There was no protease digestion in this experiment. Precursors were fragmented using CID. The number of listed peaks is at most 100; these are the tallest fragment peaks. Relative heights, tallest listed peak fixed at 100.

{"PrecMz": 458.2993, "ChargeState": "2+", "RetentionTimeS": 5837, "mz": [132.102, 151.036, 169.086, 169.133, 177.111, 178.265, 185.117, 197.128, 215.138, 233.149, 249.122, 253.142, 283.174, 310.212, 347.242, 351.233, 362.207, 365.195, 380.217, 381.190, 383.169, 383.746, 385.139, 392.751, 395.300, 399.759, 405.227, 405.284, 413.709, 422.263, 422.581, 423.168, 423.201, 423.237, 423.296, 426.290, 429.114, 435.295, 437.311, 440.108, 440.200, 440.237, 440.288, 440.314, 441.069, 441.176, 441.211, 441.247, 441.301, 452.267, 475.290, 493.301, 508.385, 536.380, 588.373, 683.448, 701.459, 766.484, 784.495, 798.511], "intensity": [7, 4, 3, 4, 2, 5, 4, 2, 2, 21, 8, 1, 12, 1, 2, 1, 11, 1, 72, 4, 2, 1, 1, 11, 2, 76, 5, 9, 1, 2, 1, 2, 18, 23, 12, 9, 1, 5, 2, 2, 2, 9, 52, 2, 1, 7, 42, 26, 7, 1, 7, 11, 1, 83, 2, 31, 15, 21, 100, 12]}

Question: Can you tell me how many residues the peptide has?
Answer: Peptide length = 8 residues.

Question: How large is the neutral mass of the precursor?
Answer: Subtract 1.00728 from the m/z and multiply the result by 2: 914.584 Da.

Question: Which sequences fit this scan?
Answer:
#1 VPLIIFTI, probability 0.99

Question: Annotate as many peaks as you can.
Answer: [(132.102, "y1"), (233.149, "y2"), (380.217, "y3"), (493.301, "y4"), (197.128, "b2"), (310.212, "b3"), (423.296, "b4"), (536.380, "b5"), (683.448, "b6"), (784.495, "b7"), (215.138, "y2-H2O"), (362.207, "y3-H2O"), (475.290, "y4-H2O"), (588.373, "y5-H2O"), (701.459, "y6-H2O"), (798.511, "y7-H2O"), (405.284, "b4-H2O"), (766.484, "b7-H2O"), (169.133, "a2"), (395.300, "a4"), (508.385, "a5"), (249.122, "FT internal"), (437.311, "PLII internal")]

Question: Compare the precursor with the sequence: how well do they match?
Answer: Computed m/z 458.2993, giving 0.0 ppm error.

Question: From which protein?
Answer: Bone marrow stromal antigen 2 (BST2, Q10589), residues 39 to 46.

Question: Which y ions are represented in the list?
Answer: y1, y2, y3 and y4.

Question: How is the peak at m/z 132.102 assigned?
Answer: m/z 132.102 is identified as y1, representing the last residue (I), charge 1+.